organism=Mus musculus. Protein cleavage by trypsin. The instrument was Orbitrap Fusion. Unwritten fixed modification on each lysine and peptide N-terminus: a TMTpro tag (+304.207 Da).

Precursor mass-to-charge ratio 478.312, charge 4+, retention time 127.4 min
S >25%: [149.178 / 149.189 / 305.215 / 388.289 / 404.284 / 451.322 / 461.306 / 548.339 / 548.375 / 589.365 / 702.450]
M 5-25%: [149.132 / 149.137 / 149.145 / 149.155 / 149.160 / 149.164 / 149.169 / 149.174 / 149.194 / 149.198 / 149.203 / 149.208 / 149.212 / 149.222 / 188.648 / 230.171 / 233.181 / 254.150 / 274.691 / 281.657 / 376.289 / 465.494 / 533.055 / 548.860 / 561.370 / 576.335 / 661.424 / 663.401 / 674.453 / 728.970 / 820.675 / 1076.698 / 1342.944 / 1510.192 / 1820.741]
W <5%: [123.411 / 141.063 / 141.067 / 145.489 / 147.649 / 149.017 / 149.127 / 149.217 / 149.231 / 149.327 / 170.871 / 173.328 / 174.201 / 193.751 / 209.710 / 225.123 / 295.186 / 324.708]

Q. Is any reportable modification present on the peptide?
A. Modifications to report: none.

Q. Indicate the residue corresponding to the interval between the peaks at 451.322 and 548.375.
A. Here the gap is 97.053, a match for proline (P) with its residue mass of 97.053.

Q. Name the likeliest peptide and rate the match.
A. {"VGQLLKDPK": "near certain"}

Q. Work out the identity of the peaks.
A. 589.365 b3, 548.375 y2, 305.215 whole tag, 404.284 b1, 461.306 b2, 702.450 b4, 451.322 y1, 548.339 KD internal, 274.691 y2^2, 561.370 a3, 661.424 LKD internal, 663.401 y3, 376.289 a1, 674.453 a4

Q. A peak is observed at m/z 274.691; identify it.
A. mz=274.691; ion=y2^2; description=the last 2 residues (PK), charge 2+

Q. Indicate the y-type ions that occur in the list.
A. y1, y2 and y3.

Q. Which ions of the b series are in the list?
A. b1, b2, b3 and b4.